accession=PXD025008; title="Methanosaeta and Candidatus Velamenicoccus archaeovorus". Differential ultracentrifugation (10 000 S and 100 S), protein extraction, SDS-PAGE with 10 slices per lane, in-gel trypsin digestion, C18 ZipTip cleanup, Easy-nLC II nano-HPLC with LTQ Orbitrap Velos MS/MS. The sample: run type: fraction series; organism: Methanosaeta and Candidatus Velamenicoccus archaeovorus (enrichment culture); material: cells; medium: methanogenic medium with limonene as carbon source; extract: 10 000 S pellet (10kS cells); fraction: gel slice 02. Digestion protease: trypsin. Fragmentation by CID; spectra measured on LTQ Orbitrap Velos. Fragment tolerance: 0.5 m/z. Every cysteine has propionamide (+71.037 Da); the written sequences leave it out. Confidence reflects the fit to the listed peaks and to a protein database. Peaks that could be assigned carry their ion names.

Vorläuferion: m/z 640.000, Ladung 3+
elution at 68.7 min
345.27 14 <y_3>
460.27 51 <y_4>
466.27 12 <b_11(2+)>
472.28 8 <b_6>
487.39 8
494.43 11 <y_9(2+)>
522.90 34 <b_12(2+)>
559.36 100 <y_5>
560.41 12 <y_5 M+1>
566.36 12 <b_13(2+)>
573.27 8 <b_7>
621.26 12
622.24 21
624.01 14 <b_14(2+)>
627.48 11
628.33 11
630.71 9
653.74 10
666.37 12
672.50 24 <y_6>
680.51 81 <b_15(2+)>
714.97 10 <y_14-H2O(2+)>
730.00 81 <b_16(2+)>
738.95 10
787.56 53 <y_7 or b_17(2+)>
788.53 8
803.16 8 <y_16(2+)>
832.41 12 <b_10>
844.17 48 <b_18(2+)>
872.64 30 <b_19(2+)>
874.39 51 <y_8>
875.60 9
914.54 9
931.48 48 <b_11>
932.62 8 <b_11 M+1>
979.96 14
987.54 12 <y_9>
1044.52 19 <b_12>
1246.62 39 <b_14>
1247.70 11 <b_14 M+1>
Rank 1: GAGQSATTSAVISDIVDLGR (almost certain, 99%)
Molecular formula: C79H136N24O31
Theoretical neutral mass: 1916.9803 Da
Share of listed intensity explained: 85%
Bond coverage: 13 of 19
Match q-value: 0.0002
Measured neutral mass: 1916.978 Da
Order not fixed by the main ion series: G1-Q4, S5-A6, T8-A10